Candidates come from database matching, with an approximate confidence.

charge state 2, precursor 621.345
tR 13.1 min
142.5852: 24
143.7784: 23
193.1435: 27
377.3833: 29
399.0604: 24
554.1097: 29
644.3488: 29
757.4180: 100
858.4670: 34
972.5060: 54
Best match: VGINTPDELRK (confidence 90%)
PTMs: none; Chemical formula: C53H92N16O18; Calculated monoisotopic mass: 1240.6776 Da; Matched intensity: 50%; Cleavages seen: 3 of 10; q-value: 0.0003; Protein: Competence protein TfoX (CPZ25_019325, A0A4P9CCL5); Position in protein: 27-37; Precursor neutral mass: 1240.675 Da
Peaks accounted for: y6 at 757.4180, y7 at 858.4670, y8 at 972.5060

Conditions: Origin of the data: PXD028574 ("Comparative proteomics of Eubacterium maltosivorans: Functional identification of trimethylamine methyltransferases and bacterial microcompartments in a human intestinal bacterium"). Sample species: Eubacterium maltosivorans. Sample conditions: material: cells; medium: basal medium with 2.5 g/L peptone and 2.5 g/L yeast extract; treatment: carnitine; dose: 20 mM; time: late exponential phase. Cleavage enzyme: trypsin. Tandem mass spectra were obtained on Orbitrap Exploris 480 by means of HCD fragmentation.